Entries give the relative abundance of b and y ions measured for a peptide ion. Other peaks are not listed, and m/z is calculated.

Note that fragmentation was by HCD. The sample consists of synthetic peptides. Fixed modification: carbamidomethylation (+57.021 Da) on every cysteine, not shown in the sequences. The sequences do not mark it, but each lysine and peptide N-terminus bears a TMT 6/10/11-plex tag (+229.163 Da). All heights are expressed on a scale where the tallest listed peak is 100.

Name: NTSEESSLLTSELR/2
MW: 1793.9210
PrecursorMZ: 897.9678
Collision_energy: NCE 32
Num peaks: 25
175.12 74 y1+
288.20 100 y2+
344.21 59 b1+
445.26 32 b2+
504.28 13 y4+
532.29 21 b3+
605.33 16 y5+
661.34 30 b4+
718.41 10 y6+
790.38 35 b5+
831.49 10 y7+
877.41 19 b6+
918.53 13 y8+
964.44 35 b7+
1005.56 35 y9+
1077.53 47 b8+
1134.60 29 y10+
1190.61 27 b9+
1263.64 17 y11+
1291.66 14 b10+
1350.67 35 y12+
1378.69 6 b11+
1451.72 31 y13+
1507.73 25 b12+
1620.82 20 b13+

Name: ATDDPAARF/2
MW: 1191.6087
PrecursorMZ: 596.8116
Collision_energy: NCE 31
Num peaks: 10
301.21 3 b1+
402.26 1 b2+
514.27 4 b8++
517.28 13 b3+
561.31 100 y5+
632.31 98 b4+
676.34 7 y6+
800.40 5 b6+
871.44 3 b7+
892.42 2 y8+

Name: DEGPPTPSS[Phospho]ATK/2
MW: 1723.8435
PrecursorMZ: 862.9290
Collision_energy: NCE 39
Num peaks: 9
345.20 100 b1+
376.28 62 y1+
474.24 74 b2+
477.32 19 y2+
531.26 77 b3+
548.36 25 y3+
628.31 33 b4+
725.37 9 b5+
826.41 26 b6+

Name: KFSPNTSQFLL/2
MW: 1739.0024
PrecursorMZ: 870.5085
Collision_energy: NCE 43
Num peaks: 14
132.10 3 y1+
245.19 11 y2+
516.82 100 b5++
567.34 67 b6++
587.43 46 b1+
610.86 63 b7++
674.88 31 b8++
734.50 17 b2+
748.42 1 b9++
821.53 24 b3+
1032.62 12 b5+
1133.67 4 b6+
1220.70 7 b7+
1348.76 3 b8+

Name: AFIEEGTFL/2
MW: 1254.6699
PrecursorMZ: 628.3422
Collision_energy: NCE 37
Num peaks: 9
132.10 8 y1+
279.17 51 y2+
301.21 23 b1+
448.28 61 b2+
561.36 81 b3+
690.40 100 b4+
819.45 46 b5+
876.47 64 b6+
977.51 35 b7+

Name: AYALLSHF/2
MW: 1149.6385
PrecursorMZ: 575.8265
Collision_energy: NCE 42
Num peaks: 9
166.09 1 y1+
301.21 24 b1+
303.15 27 y2+
390.18 6 y3+
464.27 37 b2+
535.31 100 b3+
648.39 90 b4+
761.48 28 b5+
848.51 12 b6+